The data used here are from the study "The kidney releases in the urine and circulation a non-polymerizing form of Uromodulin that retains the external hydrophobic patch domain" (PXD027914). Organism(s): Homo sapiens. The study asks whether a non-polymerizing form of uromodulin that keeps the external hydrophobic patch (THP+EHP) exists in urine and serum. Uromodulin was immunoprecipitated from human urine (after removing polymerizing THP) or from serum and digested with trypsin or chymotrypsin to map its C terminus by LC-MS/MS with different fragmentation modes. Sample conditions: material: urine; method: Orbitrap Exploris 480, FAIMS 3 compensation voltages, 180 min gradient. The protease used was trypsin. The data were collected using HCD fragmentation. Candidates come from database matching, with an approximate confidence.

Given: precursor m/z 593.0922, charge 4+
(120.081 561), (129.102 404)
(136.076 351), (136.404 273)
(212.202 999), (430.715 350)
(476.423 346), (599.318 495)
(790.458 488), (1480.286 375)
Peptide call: IRAEELLDGILDKIPTFQGLK
Est. probability: 0.60
Other contenders: none of these (prob. 0.40)
Neutral mass: 2368.340 Da
Labelled peaks: 120.081 imm. F, 129.102 y1-H2O, 599.318 b5, 790.458 y7